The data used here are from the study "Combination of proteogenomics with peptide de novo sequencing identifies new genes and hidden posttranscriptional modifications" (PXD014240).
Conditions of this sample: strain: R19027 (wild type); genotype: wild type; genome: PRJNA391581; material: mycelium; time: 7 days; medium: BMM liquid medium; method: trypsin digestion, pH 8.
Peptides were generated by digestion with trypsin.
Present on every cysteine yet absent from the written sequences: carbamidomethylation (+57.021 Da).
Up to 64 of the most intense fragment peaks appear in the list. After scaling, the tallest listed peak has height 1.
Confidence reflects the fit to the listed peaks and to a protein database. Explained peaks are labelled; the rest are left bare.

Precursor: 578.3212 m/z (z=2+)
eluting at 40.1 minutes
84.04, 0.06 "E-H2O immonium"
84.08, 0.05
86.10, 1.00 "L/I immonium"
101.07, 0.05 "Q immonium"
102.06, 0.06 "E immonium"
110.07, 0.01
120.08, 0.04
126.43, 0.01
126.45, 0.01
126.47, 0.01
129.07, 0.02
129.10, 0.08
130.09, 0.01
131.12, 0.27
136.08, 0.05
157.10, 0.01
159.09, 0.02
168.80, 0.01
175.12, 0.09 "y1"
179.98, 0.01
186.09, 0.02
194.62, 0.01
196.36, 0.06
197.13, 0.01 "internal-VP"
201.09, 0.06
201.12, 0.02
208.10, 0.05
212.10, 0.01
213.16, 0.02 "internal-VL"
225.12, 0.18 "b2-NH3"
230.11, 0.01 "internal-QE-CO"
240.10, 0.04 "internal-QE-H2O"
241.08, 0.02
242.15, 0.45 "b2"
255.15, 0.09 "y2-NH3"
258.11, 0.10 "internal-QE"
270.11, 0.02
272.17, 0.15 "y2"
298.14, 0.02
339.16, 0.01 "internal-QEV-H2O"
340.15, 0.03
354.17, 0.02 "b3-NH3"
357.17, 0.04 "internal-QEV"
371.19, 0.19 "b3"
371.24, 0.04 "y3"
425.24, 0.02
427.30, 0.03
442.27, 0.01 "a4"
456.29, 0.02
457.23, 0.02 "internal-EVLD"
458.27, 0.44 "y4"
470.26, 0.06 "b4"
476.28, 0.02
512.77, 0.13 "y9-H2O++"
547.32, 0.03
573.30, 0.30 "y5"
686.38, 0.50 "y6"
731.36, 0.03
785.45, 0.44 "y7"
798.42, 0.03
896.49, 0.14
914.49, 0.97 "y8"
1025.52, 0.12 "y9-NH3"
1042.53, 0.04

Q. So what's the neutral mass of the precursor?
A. 1154.628 Da, from (m/z − 1.00728) × 2.

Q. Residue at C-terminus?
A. Arginine, symbol R.

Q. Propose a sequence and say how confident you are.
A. IQEVLDSVPR
Confidence in the match: very strong

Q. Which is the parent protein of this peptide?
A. Uncharacterized protein (SMACR_04622, A0A8S9A5V8), residues 458 to 467.

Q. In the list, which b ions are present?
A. b2, b3 and b4.